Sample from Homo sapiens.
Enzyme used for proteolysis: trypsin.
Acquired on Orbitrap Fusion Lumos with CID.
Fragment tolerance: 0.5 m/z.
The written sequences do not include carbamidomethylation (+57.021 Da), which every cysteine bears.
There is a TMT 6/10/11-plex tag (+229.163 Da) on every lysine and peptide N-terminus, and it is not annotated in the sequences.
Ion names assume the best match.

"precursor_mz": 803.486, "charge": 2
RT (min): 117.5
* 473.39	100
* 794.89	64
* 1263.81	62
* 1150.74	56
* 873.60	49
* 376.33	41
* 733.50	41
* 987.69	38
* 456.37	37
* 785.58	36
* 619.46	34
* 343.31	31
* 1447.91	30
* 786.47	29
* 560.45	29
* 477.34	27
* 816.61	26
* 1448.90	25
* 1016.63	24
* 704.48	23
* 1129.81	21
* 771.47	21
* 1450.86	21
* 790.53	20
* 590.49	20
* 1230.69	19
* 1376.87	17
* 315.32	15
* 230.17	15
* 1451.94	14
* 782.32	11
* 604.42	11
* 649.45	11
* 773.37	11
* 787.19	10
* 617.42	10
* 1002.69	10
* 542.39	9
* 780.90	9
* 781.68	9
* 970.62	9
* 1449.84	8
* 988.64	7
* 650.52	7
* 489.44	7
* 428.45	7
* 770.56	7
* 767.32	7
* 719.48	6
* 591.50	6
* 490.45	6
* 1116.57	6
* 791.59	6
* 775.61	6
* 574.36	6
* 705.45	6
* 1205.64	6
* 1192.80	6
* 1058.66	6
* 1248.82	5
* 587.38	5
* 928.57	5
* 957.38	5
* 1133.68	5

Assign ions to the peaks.
376.33 -> y1, 477.34 -> y2, 590.49 -> y3, 719.48 -> y4, 816.61 -> y5, 873.60 -> y6, 987.69 -> y7, 1150.74 -> y8, 1263.81 -> y9, 343.31 -> b1, 456.37 -> b2, 619.46 -> b3, 733.50 -> b4, 790.53 -> b5, 1016.63 -> b7, 1129.81 -> b8, 1230.69 -> b9, 970.62 -> y7-NH3, 1133.68 -> y8-NH3, 315.32 -> a1, 428.45 -> a2, 794.89 -> parent-H2O²⁺, 791.59 -> b5+i

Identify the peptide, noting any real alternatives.
ILYNGPEITK 0.99

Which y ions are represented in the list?
y1, y2, y3, y4, y5, y6, y7, y8 and y9.

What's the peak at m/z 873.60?
For m/z 873.60, the assignment is y6: the last 6 residues (GPEITK), charge 1+.

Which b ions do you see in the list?
b1, b2, b3, b4, b5, b7, b8 and b9.

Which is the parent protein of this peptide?
Probable E3 ubiquitin-protein ligase HECTD4 (HECTD4, Q9Y4D8), residues 792 to 801.